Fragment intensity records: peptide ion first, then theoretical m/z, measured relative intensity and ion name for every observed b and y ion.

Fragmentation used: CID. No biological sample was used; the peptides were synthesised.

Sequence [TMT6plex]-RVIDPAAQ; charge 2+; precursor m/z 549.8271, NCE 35
218.114	8	y2+
289.151	1	y3+
357.229	70	b4++
386.203	53	y4+
405.755	2	b5++
441.274	10	b6++
476.793	19	b7++
501.230	2	y5+
598.424	3	b3+
713.383	100	y7+
881.541	5	b6+
952.578	9	b7+

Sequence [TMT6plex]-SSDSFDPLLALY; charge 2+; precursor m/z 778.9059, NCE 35
295.165	25	y2+
366.202	10	y3+
592.370	20	y5+
606.293	5	b4+
689.423	100	y6+
753.362	15	b5+
804.450	10	y7+
868.389	20	b6+
1078.525	20	b8+
1191.609	35	b9+
1262.647	60	b10+

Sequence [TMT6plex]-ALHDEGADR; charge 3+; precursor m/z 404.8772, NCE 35
175.119	18	y1+
274.127	2	y5++
276.179	43	b3++
290.146	5	y2+
301.207	8	b1+
331.641	4	y6++
333.692	100	b4++
361.183	9	y3+
398.214	33	b5++
400.170	5	y7++
414.291	62	b2+
418.204	46	y4+
426.724	10	b6++
456.712	8	y8++
462.243	10	b7++
519.756	52	b8++
547.247	36	y5+
551.350	13	b3+
662.274	48	y6+
666.377	3	b4+

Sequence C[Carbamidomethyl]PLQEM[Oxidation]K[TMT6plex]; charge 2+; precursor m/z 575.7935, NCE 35
258.091	7	b2+
371.175	64	b3+
376.276	53	y1+
390.710	9	y4++
447.252	33	y5++
495.778	39	y6++
499.233	34	b4+
523.311	55	y2+
628.276	22	b5+
652.354	100	y3+
775.311	7	b6+
780.412	58	y4+
893.496	15	y5+

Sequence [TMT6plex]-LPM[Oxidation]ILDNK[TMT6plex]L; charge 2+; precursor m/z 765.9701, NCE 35
343.254	77	b1+
440.307	2	b2+
472.803	4	y6++
489.360	6	y2+
587.342	5	b3+
594.847	37	y8++
603.403	100	y3+
700.427	24	b4+
718.430	18	y4+
813.511	7	b5+
831.514	17	y5+
928.538	52	b6+
944.598	10	y6+
1042.580	2	b7+
1091.633	2	y7+
1188.686	93	y8+

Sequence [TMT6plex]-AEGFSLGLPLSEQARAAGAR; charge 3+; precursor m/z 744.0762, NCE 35
301.207	12	b1+
303.178	5	y3+
336.699	3	y7++
374.215	6	y4+
400.728	23	y8++
430.250	23	b2+
445.252	16	y5+
465.249	3	y9++
487.271	11	b3+
508.765	3	y10++
565.307	3	y11++
601.353	3	y6+
613.834	44	y12++
634.340	22	b4+
670.376	14	y13++
672.390	5	y7+
698.886	20	y14++
721.372	41	b5+
755.428	12	y15++
798.944	19	y16++
800.449	8	y8+
834.456	19	b6+
872.479	19	y17++
891.477	98	b7+
893.488	25	b15++
900.989	100	y18++
929.007	6	b16++
929.491	6	y9+
964.526	14	b17++
965.511	62	y19++
993.036	17	b18++
1004.561	69	b8+
1016.523	3	y10+
1028.555	50	b19++
1214.698	3	b10+
1226.660	6	y12+
1430.773	3	b12+

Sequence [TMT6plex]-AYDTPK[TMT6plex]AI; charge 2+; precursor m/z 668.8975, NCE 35
301.207	8	b1+
464.271	6	b2+
560.397	4	y3+
567.832	23	b6++
579.298	100	b3+
603.350	31	b7++
657.450	18	y4+
680.345	7	b4+
758.497	78	y5+
873.524	8	y6+
1036.588	12	y7+

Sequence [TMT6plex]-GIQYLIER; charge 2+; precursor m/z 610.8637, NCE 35
175.119	21	y1+
287.192	34	b1+
304.162	7	y2+
400.276	31	b2+
417.246	9	y3+
467.771	4	y7++
528.334	39	b3+
530.330	45	y4+
691.398	64	b4+
693.393	30	y5+
804.482	98	b5+
821.452	32	y6+
917.566	68	b6+
934.536	70	y7+
1046.608	100	b7+

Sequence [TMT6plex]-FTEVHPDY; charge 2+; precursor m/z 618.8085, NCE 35
297.108	6	y2+
377.239	2	b1+
394.161	72	y3+
422.232	16	b5++
470.758	3	b6++
478.286	2	b2+
528.272	33	b7++
531.220	4	y4+
607.329	19	b3+
630.288	7	y5+
706.397	26	b4+
843.456	100	b5+

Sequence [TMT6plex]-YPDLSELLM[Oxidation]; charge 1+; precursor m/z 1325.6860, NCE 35
393.234	3	b1+
605.313	28	b3+
718.397	9	b4+
805.429	8	b5+
933.460	15	y8+
934.472	29	b6+
1047.556	57	b7+
1160.640	100	b8+

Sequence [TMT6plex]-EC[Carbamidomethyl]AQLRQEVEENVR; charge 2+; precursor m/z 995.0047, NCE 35
359.213	6	b1+
388.230	13	y3+
517.273	30	y4+
519.243	6	b2+
558.295	3	b7++
579.797	1	y9++
590.281	5	b3+
622.816	5	b8++
646.315	4	y5+
672.351	5	b9++
700.368	4	y11++
718.339	15	b4+
735.887	6	y12++
736.872	12	b10++
745.384	28	y6+
801.393	10	b11++
815.902	100	y13++
831.423	16	b5+
858.415	54	b12++
874.427	8	y7+
907.949	40	b13++
987.524	3	b6+
1002.485	7	y8+
1115.583	7	b7+
1158.586	1	y9+
1244.625	22	b8+
1271.670	2	y10+
1343.694	5	b9+
1470.766	1	y12+
1472.736	28	b10+
1601.779	16	b11+
1715.822	6	b12+
1814.890	10	b13+

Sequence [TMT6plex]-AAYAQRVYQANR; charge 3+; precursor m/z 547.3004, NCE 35
175.119	8	y1+
289.162	2	y2+
301.207	6	b1+
326.164	2	y5++
360.199	8	y3+
372.244	9	b2+
375.698	2	y6++
445.756	48	b6++
453.749	4	y7++
488.258	18	y4+
495.290	22	b7++
517.778	14	y8++
535.308	49	b3+
576.822	13	b8++
606.345	22	b4+
634.828	7	y10++
640.851	51	b9++
651.321	33	y5+
670.347	18	y11++
676.370	41	b10++
733.391	100	b11++
734.403	35	b5+
750.389	26	y6+
890.505	5	b6+

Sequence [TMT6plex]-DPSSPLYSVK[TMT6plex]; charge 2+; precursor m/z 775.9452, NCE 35
345.197	73	b1+
376.276	28	y1+
442.250	2	b2+
468.292	2	y6++
475.344	16	y2+
511.808	1	y7++
529.282	7	b3+
562.376	29	y3+
603.850	7	y9++
616.314	23	b4+
725.440	19	y4+
826.451	11	b6+
838.524	3	y5+
935.576	45	y6+
989.514	17	b7+
1022.608	11	y7+
1076.546	10	b8+
1109.640	5	y8+
1175.615	14	b9+
1206.693	100	y9+